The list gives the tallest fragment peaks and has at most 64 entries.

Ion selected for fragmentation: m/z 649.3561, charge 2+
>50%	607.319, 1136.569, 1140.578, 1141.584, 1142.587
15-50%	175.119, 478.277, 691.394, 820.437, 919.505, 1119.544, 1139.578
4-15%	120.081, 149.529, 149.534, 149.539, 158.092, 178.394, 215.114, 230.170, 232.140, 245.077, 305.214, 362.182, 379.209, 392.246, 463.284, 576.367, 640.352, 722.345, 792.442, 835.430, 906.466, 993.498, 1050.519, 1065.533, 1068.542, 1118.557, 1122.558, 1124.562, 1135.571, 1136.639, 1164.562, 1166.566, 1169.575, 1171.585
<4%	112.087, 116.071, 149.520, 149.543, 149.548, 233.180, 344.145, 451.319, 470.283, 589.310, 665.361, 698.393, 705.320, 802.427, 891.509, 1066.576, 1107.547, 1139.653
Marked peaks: 112.087 = Imm-R-NH3 | 120.081 = Imm-F | 158.092 = y1-NH3 | 175.119 = y1 | 215.114 = y2-NH3 | 232.140 = y2 | 305.214 = intact tag | 344.145 = internal DEV | 362.182 = y3-NH3 | 379.209 = y3 | 392.246 = b1 | 463.284 = b2 | 478.277 = y4 | 576.367 = b3 | 589.310 = y5-H2O | 607.319 = y5 | 640.352 = prec-H2O++ | 691.394 = b4 | 705.320 = y6-NH3 | 722.345 = y6 | 792.442 = a5 | 802.427 = b5-H2O | 820.437 = b5 | 835.430 = y7 | 891.509 = a6 | 906.466 = y8 | 919.505 = b6 | 1066.576 = b7
First choice: (tmtpro)-SALDEVFGR, 99%
Mods: a TMTpro tag on the N-terminus
Molecular formula: C51[13C]7H93N13[15N]2O18
Calculated mass: 1296.6999 Da
Error: -1.7 ppm
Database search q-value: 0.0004
Protein's organism: Saccharomyces cerevisiae
Order not shown by the fragments: none

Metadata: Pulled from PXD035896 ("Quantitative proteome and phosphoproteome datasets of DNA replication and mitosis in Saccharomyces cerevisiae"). The sample is from Saccharomyces cerevisiae. Digested with trypsin. The technique used to fragment the peptides was HCD.